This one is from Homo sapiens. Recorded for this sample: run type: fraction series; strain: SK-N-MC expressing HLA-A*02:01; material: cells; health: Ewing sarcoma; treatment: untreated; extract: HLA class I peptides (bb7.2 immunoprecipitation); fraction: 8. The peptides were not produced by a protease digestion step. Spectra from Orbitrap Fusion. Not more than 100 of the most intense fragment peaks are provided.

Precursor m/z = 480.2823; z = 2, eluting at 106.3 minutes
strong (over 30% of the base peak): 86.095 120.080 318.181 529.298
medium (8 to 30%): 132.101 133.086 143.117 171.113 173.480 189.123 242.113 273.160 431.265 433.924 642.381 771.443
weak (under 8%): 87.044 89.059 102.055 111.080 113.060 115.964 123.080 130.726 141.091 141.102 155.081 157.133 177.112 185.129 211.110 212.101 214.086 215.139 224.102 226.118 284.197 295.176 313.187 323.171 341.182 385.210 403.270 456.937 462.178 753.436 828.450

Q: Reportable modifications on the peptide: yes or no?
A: No, there is none to report.

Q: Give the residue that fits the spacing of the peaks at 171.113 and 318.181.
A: Spacing 147.068 -> phenylalanine (F), residue mass 147.068.

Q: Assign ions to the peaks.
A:
y1: 132.101
y2: 189.123
y6: 529.298
y7: 642.381
b2: 171.113
b3: 318.181
b4: 431.265
b8: 771.443
a2: 143.117
a4: 403.270
internal PG: 155.081
internal PGS-H2O: 224.102
internal PGS: 242.113
internal PGSV: 341.182
Imm-L/I: 86.095
Imm-F: 120.080

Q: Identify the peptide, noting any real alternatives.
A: GLFLPGSVGI 98%

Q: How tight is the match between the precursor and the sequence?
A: The calculated m/z comes out at 480.2817, for an error of +1.3 ppm.

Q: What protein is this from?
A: Interleukin enhancer-binding factor 2 (ILF2, Q12905), residues 278 to 287.

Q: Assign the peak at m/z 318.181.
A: Ion b3 is the peak at m/z 318.181: the first 3 residues (GLF), charge 1+.

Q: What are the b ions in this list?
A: b2, b3, b4 and b8.